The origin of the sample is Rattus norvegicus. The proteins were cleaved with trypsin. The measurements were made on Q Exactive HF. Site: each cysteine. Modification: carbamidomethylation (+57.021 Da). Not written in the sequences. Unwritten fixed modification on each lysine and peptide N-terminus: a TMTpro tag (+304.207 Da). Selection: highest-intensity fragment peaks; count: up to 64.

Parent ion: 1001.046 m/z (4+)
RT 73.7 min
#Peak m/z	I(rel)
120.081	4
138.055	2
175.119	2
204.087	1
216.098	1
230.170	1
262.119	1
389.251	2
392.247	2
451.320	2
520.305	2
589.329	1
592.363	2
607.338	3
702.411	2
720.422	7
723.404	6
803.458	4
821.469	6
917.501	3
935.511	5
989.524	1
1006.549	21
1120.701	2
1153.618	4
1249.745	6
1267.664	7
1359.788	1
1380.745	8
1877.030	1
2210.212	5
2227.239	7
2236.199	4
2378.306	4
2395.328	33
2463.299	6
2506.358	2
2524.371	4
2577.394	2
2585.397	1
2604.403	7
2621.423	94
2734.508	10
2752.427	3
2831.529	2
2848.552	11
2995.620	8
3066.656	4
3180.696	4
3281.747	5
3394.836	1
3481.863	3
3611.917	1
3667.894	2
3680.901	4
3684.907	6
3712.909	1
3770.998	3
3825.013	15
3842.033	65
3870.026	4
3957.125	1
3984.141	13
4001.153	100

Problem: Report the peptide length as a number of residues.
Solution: Number of residues: 31.

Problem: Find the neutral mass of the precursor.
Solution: The expression (m/z − 1.00728) × 4 evaluates to 4000.155 Da.

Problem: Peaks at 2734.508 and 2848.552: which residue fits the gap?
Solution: Delta = 114.044; match: asparagine (N) (residue mass 114.043).

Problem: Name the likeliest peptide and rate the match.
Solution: SQSLTNAFNLPEPAPPRPSLSQDEVKAETIR
Reliability: confident
Competing matches: none

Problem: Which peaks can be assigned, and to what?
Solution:
parent+	4001.15
y21+	2621.42
y19+	2395.33
b7+	1006.55
y23+	2848.55
y22+	2734.51
b10+	1380.75
y24+	2995.62
b9+	1267.66
y21-NH3+	2604.40
y17+	2227.24
b4+	720.42
y8+	1249.75
b5+	821.47
y17-NH3+	2210.21
b6+	935.51
y27+	3281.75
b8+	1153.62
y26+	3180.70
b5-H2O+	803.46
y20+	2524.37
y25+	3066.66
imm(F)	120.08
y19-NH3+	2378.31
b6-H2O+	917.50
b3+	607.34
y29+	3481.86
b23+	2752.43
y1+	175.12
b1+	392.25
b4-H2O+	702.41
b2+	520.31
y20-H2O+	2506.36
y7+	1120.70
y23-NH3+	2831.53
y3+	389.25
b7-NH3+	989.52
y14+	1877.03
y5+	589.33
y28+	3394.84
FN internal	262.12
QS internal	216.10